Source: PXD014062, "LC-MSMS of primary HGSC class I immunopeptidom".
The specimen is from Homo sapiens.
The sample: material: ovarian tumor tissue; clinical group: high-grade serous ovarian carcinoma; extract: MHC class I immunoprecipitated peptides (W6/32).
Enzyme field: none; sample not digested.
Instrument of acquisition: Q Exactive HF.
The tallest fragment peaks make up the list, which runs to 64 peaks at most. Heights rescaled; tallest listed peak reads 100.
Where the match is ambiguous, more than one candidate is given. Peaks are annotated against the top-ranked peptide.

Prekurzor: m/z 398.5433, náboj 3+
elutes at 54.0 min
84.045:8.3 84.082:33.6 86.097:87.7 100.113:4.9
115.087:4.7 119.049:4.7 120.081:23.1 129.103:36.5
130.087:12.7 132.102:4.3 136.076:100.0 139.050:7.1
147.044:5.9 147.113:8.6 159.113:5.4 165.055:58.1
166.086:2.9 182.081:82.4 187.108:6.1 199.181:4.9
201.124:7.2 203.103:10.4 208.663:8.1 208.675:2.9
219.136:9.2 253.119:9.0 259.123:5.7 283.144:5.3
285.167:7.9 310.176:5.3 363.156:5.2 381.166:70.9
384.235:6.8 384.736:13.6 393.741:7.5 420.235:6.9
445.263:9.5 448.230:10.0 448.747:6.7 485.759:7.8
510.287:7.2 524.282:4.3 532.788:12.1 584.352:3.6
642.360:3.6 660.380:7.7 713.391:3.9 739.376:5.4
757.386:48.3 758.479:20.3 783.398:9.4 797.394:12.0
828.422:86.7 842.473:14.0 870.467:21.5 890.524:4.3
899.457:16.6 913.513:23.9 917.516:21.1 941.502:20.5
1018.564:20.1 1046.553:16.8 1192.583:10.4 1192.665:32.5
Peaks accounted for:
y1	182.081
y2	253.119
b5	642.360
b6	757.386
b7	870.467
b8	941.502
b6-H2O	739.376
a7	842.473
a8	913.513
imm E-H2O	84.045
imm K-NH3	84.082
imm L/I	86.097
imm Y	136.076
Leading candidate: KRLDEDLAAY
ID confidence: 99%
Modified residues: none
Molecular formula: C52H84N14O18
Backbone bonds with an ion: 5 of 9
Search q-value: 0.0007
Protein match: 2',3'-cyclic-nucleotide 3'-phosphodiesterase (CNP, P09543)
Position in protein: 101-110
Taxon: Homo sapiens
Neutral mass: 1192.608 Da
Residues whose order the peaks leave open: K1-E5